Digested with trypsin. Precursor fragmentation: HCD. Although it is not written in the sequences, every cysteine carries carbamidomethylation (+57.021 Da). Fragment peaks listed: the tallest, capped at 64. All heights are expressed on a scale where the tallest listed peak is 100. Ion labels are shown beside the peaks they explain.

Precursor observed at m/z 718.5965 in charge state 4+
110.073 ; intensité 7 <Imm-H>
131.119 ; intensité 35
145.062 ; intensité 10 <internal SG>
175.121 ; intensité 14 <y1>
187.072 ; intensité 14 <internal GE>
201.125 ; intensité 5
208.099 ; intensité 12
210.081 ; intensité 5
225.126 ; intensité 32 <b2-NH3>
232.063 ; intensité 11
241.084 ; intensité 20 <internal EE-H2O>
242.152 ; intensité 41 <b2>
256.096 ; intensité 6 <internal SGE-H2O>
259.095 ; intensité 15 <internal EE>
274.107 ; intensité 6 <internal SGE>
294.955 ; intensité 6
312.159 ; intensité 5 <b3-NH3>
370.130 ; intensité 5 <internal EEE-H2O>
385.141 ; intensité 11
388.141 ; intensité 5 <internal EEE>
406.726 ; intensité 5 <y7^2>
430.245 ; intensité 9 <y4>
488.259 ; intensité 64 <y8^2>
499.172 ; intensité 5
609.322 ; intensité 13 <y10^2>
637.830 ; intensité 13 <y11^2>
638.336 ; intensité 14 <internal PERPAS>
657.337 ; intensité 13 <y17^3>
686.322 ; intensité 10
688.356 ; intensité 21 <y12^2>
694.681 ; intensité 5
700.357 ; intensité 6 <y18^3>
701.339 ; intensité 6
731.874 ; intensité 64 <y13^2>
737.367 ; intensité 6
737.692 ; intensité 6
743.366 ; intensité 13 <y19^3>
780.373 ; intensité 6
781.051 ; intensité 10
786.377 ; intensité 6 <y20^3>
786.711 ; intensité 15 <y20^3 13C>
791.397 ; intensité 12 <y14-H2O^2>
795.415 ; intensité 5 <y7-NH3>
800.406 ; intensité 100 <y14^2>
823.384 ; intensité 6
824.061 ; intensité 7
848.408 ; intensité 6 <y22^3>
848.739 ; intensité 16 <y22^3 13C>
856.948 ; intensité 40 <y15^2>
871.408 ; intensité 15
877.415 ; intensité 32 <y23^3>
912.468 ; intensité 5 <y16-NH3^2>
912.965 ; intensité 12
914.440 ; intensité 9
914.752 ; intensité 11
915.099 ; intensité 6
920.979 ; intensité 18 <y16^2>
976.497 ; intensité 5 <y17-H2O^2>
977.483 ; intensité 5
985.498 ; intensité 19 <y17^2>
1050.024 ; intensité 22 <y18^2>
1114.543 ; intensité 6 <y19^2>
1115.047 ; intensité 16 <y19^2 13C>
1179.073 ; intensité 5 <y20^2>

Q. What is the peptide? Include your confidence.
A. LQSGEEEEEQIHSTGLEYPERPASR
Conf.: very high, 99%

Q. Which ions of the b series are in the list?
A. b2.